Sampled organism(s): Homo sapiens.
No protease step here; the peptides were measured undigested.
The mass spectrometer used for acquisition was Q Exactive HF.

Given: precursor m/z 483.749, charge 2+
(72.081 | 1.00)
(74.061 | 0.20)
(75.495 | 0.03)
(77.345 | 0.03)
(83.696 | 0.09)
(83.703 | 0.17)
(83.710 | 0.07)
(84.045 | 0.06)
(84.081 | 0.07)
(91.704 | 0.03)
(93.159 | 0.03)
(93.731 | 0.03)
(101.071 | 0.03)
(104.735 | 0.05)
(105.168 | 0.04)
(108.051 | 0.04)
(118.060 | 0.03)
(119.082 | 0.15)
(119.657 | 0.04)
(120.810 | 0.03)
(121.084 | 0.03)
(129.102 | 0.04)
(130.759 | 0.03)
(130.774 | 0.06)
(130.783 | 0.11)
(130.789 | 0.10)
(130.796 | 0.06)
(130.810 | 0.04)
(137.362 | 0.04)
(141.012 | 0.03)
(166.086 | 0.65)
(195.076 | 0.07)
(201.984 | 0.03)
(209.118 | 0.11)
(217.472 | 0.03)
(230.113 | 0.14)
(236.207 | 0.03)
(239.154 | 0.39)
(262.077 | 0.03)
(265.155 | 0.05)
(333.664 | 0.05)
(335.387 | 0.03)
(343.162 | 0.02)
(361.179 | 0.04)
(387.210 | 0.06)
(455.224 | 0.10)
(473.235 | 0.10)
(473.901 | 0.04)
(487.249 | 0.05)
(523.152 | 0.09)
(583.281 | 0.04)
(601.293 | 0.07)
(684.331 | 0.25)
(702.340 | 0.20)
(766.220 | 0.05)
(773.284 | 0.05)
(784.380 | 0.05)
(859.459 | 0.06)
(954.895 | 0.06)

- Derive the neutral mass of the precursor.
  965.483 Da, where the mass equals 2 times (m/z − 1.00728).

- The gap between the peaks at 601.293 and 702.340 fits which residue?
  The interval measures 101.047 and matches threonine (T), residue mass 101.048.

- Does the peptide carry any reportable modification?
  No, none to report.

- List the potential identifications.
    TQKENTVF (98%)

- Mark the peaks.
  immonium V: 72.081
y1: 166.086
b6-H2O: 684.331
a1: 74.061
b6: 702.340
b2: 230.113
int KENT: 473.235
b5: 601.293
immonium K-NH3: 84.081
immonium E-H2O: 84.045
b4: 487.249
b7-NH3: 784.380
y2: 265.155
b5-H2O: 583.281
immonium Q: 101.071
b6-NH3(2+): 343.162

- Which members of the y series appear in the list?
  y1 and y2.

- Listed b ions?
  b2, b4, b5 and b6.